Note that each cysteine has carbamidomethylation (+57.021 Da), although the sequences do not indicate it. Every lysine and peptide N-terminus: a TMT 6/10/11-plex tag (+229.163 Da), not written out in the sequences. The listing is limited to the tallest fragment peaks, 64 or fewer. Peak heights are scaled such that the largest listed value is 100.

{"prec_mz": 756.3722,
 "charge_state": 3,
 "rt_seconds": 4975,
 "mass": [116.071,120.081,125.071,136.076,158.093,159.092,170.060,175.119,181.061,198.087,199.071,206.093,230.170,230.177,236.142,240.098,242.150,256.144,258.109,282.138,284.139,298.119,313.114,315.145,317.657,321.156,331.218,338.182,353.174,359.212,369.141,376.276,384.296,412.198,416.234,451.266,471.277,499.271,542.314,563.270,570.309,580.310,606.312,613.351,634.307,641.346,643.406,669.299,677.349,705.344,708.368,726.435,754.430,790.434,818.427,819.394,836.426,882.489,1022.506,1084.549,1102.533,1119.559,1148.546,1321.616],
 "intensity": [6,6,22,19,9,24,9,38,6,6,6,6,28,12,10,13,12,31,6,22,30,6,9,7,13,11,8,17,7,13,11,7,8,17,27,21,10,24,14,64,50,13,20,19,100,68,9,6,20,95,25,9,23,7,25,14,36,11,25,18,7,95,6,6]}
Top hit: EGM(ox)AALQSDPWQQELYR - high
Theoretical neutral mass: 2266.0891 Da
Error: +2.5 ppm
Intensity explained: 82%
Bond coverage: 15 of 16
From protein: Very long-chain specific acyl-CoA dehydrogenase, mitochondrial (ACADVL, P49748)
Stretches of unproven order: S8-D9
Peak assignments: imm(Y) (136.076); y1-17 (158.093); imm(W) (159.092); y1 (175.119); tag ion (230.170); internal QE-18 (240.098); internal LQ (242.150); internal PW-28 (256.144); internal QE (258.109); internal PW (284.139); internal WQ (315.145); y2-17 (321.156); a1 (331.218); y2 (338.182); b1 (359.212); internal PWQ (412.198); b2 (416.234); y3 (451.266); b3-64 (499.271); b3 (563.270); b4-64 (570.309); y4 (580.310); a4 (606.312); b4 (634.307); b5-64 (641.346); internal PWQQE (669.299); a5 (677.349); b5 (705.344); y5 (708.368); b6-64 (754.430); a6 (790.434); b6 (818.427); y6-17 (819.394); y6 (836.426); b7-64 (882.489); y7 (1022.506); b9-64 (1084.549); y8-17 (1102.533); y8 (1119.559); b9 (1148.546); y10 (1321.616)

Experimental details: Source species: Homo sapiens. Recorded for this sample: run type: fraction series; material: cells; fraction: 3. Proteolysis: trypsin. Fragmentation was carried out by HCD, with Q Exactive HF as the instrument.